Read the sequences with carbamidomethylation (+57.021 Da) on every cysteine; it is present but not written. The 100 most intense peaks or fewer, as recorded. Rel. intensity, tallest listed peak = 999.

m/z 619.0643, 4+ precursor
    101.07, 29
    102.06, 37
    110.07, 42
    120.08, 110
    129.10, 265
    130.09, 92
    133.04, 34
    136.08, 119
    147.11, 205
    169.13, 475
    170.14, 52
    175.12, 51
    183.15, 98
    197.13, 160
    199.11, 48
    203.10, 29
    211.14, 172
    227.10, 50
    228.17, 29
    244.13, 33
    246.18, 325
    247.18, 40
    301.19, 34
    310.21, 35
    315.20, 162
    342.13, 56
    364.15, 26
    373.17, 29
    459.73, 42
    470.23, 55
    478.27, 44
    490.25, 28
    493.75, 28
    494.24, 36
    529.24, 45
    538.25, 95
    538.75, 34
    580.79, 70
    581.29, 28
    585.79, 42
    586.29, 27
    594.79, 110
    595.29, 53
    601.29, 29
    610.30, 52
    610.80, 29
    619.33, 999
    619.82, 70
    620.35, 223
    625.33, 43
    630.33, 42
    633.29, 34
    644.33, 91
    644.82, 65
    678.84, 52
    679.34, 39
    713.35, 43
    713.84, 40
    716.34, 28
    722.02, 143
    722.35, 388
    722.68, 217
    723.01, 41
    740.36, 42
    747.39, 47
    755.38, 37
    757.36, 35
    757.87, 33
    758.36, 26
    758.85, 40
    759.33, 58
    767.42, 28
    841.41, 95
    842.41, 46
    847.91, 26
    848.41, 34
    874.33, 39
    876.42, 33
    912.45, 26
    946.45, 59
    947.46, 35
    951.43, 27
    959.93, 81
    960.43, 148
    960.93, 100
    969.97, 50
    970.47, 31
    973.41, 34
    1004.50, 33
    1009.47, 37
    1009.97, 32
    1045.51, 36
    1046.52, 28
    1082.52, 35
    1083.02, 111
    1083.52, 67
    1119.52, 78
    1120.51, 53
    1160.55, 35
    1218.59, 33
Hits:
1. IPVPEDKYT[Formyl]ALVDQEEKEDVK	75%
2. IPVPEDK[Formyl]YTALVDQEEKEDVK	10%
Protein match: ATP synthase peripheral stalk subunit d, mitochondrial (Atp5pd, Q9DCX2); Protein positions: 79-99; Neutral mass: 2472.228 Da
Assignments for the leading candidate: immonium Q at 101.07, immonium E at 102.06, y1-18 at 129.10, y1-17 at 130.09, immonium Y at 136.08, y1 at 147.11, a2 at 183.15, b2 at 211.14, y2-18 at 228.17, y2 at 246.18, y2 13C at 247.18, b3 at 310.21, int(PED) at 342.13, int(YT[Formyl]A) at 364.15, int(EDK) at 373.17, int(PEDK) at 470.23, y4 at 490.25, y8-18(2+) at 493.75, y8-17(2+) at 494.24, int(PVPED) at 538.25, y10-17(2+) at 601.29, int(PEDKY) at 633.29, y18(3+) at 722.02, y6 at 747.39, y13-18(2+) at 757.36, y14(2+) at 847.91, y14(2+) 13C at 848.41, y7 at 876.42, y8 at 1004.50, y18(2+) at 1082.52, y9 at 1119.52, y9 13C at 1120.51, y10 at 1218.59

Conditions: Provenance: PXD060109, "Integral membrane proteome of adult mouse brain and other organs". Derived from Mus musculus. Sample conditions: genotype: wild type; material: spleen; extract: integral membrane fraction (carbonate-extracted); time: adult. Cleaved with trypsin.